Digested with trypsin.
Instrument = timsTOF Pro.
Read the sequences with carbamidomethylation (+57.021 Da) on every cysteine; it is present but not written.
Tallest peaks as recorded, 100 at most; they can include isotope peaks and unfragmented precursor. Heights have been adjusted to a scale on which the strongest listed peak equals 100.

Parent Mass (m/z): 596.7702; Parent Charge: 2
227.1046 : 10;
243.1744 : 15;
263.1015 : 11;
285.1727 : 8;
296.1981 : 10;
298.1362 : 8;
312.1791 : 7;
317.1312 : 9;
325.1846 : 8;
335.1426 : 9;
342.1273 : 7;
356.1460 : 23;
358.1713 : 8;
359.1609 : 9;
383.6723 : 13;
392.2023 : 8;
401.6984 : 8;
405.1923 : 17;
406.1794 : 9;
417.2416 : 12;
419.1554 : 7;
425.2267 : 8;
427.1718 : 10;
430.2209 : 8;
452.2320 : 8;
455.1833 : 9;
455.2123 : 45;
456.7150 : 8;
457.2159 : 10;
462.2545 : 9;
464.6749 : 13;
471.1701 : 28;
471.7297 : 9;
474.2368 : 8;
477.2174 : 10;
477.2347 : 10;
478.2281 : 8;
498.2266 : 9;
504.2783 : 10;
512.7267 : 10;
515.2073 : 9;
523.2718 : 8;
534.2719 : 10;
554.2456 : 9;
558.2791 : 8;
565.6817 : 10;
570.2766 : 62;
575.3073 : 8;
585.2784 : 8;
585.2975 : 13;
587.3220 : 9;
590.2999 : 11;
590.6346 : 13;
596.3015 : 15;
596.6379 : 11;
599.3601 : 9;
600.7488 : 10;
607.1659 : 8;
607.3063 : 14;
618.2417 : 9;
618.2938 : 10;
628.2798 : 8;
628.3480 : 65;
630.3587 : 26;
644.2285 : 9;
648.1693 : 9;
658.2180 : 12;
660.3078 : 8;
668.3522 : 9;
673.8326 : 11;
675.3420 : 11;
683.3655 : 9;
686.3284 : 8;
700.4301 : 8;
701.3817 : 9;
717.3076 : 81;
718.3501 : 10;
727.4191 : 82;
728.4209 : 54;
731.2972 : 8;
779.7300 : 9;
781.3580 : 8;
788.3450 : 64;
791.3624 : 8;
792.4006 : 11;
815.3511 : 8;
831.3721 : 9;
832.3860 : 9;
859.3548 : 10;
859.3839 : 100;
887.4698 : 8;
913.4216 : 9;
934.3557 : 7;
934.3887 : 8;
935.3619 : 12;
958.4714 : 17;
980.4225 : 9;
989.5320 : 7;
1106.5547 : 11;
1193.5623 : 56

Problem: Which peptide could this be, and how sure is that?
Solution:
* FDPEEVAAVSE | 95%

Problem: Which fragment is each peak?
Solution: 859.3839 [b8+], 717.3076 [b6+], 788.3450 [b7+], 455.2123 [int(PEEV)], 471.1701 [int(DPEE)], 356.1460 [int(PEE)], 405.1923 [y4+], 263.1015 [b2+], 618.2417 [b5+], 575.3073 [y6+], 686.3284 [y7-H2O+], 342.1273 [int(DPE)]

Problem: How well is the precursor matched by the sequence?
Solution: Theoretical m/z 596.7721; mass error -3.1 ppm.